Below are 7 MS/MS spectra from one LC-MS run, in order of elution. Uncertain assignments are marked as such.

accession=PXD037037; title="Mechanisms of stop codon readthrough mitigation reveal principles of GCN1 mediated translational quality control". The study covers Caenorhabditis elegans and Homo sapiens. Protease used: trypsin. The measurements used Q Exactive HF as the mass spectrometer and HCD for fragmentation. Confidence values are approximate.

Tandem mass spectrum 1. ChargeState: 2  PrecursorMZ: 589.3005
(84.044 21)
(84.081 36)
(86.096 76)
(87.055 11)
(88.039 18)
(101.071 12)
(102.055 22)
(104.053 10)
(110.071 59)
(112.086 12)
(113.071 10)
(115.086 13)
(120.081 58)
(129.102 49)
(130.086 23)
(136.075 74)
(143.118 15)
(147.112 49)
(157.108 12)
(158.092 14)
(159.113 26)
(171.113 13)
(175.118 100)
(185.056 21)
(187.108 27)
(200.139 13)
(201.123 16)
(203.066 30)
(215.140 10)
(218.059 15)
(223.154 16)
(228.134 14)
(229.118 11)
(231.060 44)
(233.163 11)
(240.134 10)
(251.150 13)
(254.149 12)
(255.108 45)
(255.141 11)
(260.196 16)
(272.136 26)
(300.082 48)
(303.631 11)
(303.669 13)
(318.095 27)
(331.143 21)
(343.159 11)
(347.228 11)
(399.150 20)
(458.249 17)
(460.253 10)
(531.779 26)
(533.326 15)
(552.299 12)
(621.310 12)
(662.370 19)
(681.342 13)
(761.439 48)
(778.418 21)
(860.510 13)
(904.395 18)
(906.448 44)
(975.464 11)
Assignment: DDSVVEK[+58.0055]SLK
How sure: 0.75
Peak identities:
m/z 86.096: Imm-L/I
m/z 147.112: y1
m/z 129.102: y1-H2O
m/z 300.082: b3-H2O
m/z 761.439: y6
m/z 231.060: b2
m/z 84.081: Imm-K-NH3
m/z 203.066: a2
m/z 318.095: b3
m/z 130.086: y1-NH3
m/z 102.055: Imm-E
m/z 84.044: Imm-E-H2O
m/z 399.150: b4-H2O
m/z 662.370: y5
m/z 88.039: a1
m/z 260.196: y2
m/z 533.326: y4
m/z 860.510: y7
m/z 347.228: y3

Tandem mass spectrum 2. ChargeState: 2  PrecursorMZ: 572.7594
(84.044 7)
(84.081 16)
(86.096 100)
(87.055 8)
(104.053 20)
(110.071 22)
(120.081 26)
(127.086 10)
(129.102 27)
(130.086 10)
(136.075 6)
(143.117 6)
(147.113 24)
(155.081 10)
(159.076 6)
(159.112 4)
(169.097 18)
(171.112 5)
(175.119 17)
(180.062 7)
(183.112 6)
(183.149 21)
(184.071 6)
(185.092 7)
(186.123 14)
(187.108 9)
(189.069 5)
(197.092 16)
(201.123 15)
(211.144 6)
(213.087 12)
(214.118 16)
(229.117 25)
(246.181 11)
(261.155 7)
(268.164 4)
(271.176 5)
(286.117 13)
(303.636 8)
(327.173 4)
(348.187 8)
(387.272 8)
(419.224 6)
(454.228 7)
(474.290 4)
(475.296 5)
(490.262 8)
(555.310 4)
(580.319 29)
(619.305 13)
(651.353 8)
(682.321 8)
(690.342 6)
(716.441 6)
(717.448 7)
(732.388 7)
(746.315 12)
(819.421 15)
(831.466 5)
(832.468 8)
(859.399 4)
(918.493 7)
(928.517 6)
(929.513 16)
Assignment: MGPLGLDHM[+15.9949]AS
How sure: 0.40
Peak identities:
m/z 86.096: Imm-L/I
m/z 110.071: Imm-H
m/z 104.053: Imm-M
m/z 286.117: b3
m/z 746.315: y7
m/z 159.076: y2-H2O
m/z 189.069: b2
m/z 268.164: GPL internal
m/z 859.399: y8

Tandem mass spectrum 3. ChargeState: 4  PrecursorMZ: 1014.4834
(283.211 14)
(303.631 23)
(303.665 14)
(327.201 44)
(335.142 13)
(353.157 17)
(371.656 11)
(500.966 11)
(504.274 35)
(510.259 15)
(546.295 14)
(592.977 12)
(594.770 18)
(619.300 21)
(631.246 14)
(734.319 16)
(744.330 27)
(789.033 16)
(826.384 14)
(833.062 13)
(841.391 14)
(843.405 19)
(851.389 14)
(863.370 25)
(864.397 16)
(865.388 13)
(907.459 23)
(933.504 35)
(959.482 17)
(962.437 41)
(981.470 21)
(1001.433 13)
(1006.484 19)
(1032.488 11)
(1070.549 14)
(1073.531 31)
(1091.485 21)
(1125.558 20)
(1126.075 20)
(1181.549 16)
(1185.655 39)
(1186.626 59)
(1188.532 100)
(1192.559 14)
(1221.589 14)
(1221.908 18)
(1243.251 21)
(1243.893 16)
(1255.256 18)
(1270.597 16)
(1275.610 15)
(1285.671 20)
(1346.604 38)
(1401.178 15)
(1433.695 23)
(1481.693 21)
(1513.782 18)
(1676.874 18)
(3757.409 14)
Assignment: NLVGETNEETSM[+15.9949]RNPDRPTHLSLVSAPEVEDDSLER selected as M+2
How sure: 0.75
Other contenders: NLVGETN[+0.9840]EETSM[+15.9949]RNPDRPTHLSLVSAPEVEDDSLER selected as M+1, probability 0.05; NLVGETNEETSM[+15.9949]RN[+0.9840]PDRPTHLSLVSAPEVEDDSLER selected as M+1, probability 0.05
The 1 Da shift has two readings: isotope or deamidation.
Protein's organism: Homo sapiens
Peak identities under the best match:
m/z 1188.532: y10
m/z 327.201: b3
m/z 962.437: y8
m/z 1346.604: y12
m/z 504.274: y4
m/z 863.370: y7
m/z 1091.485: y9
m/z 619.300: y5
m/z 1125.558: y20++
m/z 594.770: y10++
m/z 734.319: y6

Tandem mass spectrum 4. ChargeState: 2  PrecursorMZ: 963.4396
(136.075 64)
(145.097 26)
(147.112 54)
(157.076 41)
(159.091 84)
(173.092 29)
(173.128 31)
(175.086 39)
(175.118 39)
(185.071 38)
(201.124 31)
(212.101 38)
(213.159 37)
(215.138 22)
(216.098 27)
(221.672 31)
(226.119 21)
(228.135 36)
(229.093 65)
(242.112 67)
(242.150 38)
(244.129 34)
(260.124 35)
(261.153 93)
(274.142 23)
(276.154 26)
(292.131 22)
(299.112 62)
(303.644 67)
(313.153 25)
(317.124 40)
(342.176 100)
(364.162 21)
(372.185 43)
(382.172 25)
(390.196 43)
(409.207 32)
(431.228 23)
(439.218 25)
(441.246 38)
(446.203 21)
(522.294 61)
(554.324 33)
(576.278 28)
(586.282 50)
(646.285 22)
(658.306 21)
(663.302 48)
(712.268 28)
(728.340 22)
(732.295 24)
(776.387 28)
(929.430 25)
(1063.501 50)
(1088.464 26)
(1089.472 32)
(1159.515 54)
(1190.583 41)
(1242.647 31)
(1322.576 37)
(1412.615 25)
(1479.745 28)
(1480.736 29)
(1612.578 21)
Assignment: TASLSAAYAC[+57.0215]GGVEFYEK selected as M+2
How sure: 0.99
Molecular formula: C85H126N20O29S
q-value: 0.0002
Protein's organism: Homo sapiens
Peak identities:
m/z 242.112: b3-H2O
m/z 136.075: Imm-Y
m/z 1159.515: y10
m/z 147.112: y1
m/z 586.282: y4
m/z 1322.576: y11
m/z 260.124: b3
m/z 1089.472: y9 isotope
m/z 173.092: b2
m/z 145.097: a2
m/z 1088.464: y9
m/z 276.154: y2
m/z 439.218: y3

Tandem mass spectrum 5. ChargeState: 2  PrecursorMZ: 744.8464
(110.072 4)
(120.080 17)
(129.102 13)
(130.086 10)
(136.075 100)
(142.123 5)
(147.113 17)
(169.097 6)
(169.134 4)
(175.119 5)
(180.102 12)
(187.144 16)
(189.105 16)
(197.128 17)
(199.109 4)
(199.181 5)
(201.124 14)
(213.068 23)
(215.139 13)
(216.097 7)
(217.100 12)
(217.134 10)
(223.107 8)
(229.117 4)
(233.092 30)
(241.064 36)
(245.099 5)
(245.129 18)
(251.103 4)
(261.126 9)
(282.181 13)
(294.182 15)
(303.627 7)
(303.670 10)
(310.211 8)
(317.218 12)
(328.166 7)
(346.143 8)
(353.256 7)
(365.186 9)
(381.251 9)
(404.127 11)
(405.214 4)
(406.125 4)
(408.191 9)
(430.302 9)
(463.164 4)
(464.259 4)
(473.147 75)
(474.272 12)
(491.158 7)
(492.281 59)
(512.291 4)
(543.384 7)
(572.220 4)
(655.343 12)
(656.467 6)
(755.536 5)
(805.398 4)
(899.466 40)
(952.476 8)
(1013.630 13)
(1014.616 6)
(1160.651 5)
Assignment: C[+39.9949]PYSVPFYPTFK
How sure: 0.75
Peak identities:
m/z 136.075: Imm-Y
m/z 473.147: b4-H2O
m/z 492.281: y4
m/z 899.466: y7
m/z 241.064: b2
m/z 233.092: YS-H2O internal
m/z 213.068: a2
m/z 245.129: PF internal
m/z 120.080: Imm-F
m/z 197.128: VP internal
m/z 147.113: y1
m/z 294.182: y2
m/z 129.102: y1-H2O
m/z 655.343: y5
m/z 474.272: y4-H2O
m/z 404.127: b3
m/z 217.134: PF-CO internal
m/z 130.086: y1-NH3
m/z 408.191: PFY internal
m/z 223.107: YS-CO internal
m/z 491.158: b4
m/z 169.134: VP-CO internal
m/z 463.164: a4
m/z 572.220: b5-H2O
m/z 199.109: PT internal
m/z 251.103: YS internal

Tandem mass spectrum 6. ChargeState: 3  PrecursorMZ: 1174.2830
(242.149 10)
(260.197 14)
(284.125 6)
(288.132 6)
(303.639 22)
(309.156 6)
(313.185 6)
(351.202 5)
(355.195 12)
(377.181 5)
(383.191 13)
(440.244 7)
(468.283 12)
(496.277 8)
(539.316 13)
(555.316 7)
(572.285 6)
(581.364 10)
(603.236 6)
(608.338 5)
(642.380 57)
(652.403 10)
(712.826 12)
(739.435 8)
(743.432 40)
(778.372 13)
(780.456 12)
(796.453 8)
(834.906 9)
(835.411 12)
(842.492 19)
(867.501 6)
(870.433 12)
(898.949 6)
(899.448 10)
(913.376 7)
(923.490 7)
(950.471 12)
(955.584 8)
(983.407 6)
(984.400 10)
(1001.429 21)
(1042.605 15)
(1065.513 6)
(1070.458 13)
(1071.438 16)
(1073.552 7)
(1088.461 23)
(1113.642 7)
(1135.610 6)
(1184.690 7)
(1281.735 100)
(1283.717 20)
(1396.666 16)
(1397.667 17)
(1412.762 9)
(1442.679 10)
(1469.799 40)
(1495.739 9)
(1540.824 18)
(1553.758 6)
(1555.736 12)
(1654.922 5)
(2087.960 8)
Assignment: ASFANED[-18.0106]GQVSPGSLLLAGAIAGMPAASLVTPADVIK
How sure: 0.35
Peak identities:
m/z 1281.735: y13
m/z 642.380: y6
m/z 1469.799: y15
m/z 743.432: y7
m/z 1088.461: b11
m/z 1001.429: b10
m/z 842.492: y8
m/z 1540.824: y16
m/z 1071.438: b11-NH3
m/z 1042.605: y10
m/z 260.197: y2
m/z 539.316: PAASLV internal
m/z 383.191: PADV internal
m/z 1070.458: b11-H2O
m/z 468.283: PGSLL internal
m/z 1555.736: b16
m/z 355.195: PGSL internal
m/z 242.149: LAG internal
m/z 984.400: b10-NH3
m/z 1442.679: b15
m/z 581.364: PGSLLL internal
m/z 1412.762: y14
m/z 496.277: PADVI internal
m/z 955.584: y9
m/z 1113.642: y11
m/z 1184.690: y12
m/z 313.185: y6-NH3++
m/z 288.132: b3-H2O
m/z 603.236: b6-NH3
m/z 284.125: PAD internal
m/z 983.407: b10-H2O
m/z 377.181: b4

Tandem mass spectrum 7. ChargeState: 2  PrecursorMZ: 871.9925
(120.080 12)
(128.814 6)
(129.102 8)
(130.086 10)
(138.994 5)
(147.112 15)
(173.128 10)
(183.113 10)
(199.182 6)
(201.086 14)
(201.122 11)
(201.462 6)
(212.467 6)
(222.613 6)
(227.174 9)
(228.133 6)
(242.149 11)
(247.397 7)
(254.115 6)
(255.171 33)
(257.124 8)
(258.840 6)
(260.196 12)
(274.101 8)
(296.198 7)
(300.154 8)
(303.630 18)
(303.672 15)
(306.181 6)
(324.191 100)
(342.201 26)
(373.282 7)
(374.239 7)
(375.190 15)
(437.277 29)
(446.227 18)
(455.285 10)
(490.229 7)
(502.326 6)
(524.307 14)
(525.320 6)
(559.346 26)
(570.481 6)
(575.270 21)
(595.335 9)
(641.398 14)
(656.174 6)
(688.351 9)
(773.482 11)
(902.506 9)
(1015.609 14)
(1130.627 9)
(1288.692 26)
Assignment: [+27.9949]-ILSISADIETIGEILK
How sure: 0.85
Molecular formula: C78H135N17O27
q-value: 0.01
Protein's organism: Homo sapiens
Peak identities:
m/z 324.191: b3-H2O
m/z 255.171: b2
m/z 437.277: b4-H2O
m/z 342.201: b3
m/z 559.346: y5
m/z 1288.692: y12
m/z 147.112: y1
m/z 524.307: b5-H2O
m/z 1015.609: y9
m/z 260.196: y2
m/z 201.122: LS internal
m/z 773.482: y7
m/z 173.128: LS-CO internal
m/z 183.113: LS-H2O internal
m/z 455.285: b4
m/z 130.086: y1-NH3
m/z 227.174: a2
m/z 595.335: b6-H2O
m/z 902.506: y8
m/z 1130.627: y10
m/z 129.102: y1-H2O
m/z 274.101: SAD internal
m/z 300.154: ADI internal
m/z 373.282: y3
m/z 502.326: y4